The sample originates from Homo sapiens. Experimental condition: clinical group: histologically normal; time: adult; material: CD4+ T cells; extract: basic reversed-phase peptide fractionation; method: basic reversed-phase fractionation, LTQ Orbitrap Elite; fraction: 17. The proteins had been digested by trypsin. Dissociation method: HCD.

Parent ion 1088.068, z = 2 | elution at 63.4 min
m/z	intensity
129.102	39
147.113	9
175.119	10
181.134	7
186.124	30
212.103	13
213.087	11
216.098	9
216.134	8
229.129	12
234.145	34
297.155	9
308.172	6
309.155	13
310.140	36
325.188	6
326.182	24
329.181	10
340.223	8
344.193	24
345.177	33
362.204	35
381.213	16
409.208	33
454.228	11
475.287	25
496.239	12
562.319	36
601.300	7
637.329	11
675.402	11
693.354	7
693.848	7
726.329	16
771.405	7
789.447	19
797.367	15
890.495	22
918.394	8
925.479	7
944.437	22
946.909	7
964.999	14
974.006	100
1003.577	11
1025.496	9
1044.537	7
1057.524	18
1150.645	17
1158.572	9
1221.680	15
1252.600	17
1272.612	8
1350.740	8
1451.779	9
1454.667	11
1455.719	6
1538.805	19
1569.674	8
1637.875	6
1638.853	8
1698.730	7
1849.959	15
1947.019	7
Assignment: [+43.0058]-GKPPDVSTEAFLTNLSIQSK
Posterior probability: 99%
Molecular formula: C95H155N25O33; Theoretical neutral mass: 2174.1219 Da; Intensity explained: 71%; Observed mass: 2174.121 Da; Order not fixed by the main ion series: G1-K2, P4-D5, T8-E9
Marked peaks:
129.102 y1-H2O
147.113 y1
212.103 b2-NH3
213.087 internal PD
216.098 internal TN
216.134 y2-H2O
229.129 b2
234.145 y2
308.172 b3-H2O
309.155 b3-NH3
310.140 internal PPD
326.182 b3
329.181 internal LTN
344.193 y3-H2O
345.177 y3-NH3
362.204 y3
409.208 internal PPDV
475.287 y4
496.239 internal PPDVS
562.319 y5
637.329 b6
675.402 y6
693.848 b13 2+
789.447 y7
890.495 y8
925.479 y17 2+
964.999 y18-H2O 2+
974.006 y18 2+
1003.577 y9
1025.496 b10
1150.645 y10
1221.680 y11
1451.779 y13
1538.805 y14
1637.875 y15
1849.959 y17
1947.019 y18